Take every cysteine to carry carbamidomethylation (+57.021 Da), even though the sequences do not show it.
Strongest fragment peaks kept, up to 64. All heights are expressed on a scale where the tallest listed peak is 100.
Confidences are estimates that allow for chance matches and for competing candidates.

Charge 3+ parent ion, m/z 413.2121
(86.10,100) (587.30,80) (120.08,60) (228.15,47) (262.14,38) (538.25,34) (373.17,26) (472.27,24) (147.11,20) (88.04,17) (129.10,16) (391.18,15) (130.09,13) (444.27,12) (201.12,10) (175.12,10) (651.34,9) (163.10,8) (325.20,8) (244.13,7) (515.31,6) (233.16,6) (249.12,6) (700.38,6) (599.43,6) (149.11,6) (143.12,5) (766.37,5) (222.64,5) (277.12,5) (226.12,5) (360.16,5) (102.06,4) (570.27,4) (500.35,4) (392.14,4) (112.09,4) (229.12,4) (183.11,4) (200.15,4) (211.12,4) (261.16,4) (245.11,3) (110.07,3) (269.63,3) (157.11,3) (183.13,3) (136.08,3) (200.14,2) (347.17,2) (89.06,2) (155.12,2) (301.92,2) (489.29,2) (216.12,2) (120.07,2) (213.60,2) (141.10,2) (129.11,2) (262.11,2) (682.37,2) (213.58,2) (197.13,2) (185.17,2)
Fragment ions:
147.11	y1 +K
262.14	y2 +N(deam)
391.18	y3 +E
538.25	y4 +F
269.63	y4++
651.34	y5 +L
766.37	y6 +D
228.15	b2 +RA
325.20	b3 +P
163.10	b3++
472.27	b4 +F
587.30	b5 +D
700.38	b6 +L
129.10	y1-H2O
130.09	y1-NH3
244.13	y2-H2O
245.11	y2-NH3
373.17	y3-H2O
211.12	b2-NH3
570.27	b5-NH3
682.37	b6-H2O
129.11	a1
200.15	a2
444.27	a4
233.16	internal LF-CO
249.12	internal FE-CO
261.16	internal LF
277.12	internal FE
360.16	internal PFD
86.10	imm L/I
88.04	imm D
102.06	imm E
112.09	imm R-NH3
120.08	imm F
Peptide candidates: {"RAPFDLFEN(deam)K": "99%"}
Modified residues: deamidation on N9 | Formula: C57H84N14O17 | Mass error: +0.5 ppm | Explained intensity: 84% | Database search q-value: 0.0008 | Order not fixed by the main ion series: R1-A2

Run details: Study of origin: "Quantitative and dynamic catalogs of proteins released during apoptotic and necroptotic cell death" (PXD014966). Sample organism: Homo sapiens. Sample conditions: time: 7 h; method: label-free. Cleavage enzyme: trypsin. Peptide fragmentation: HCD.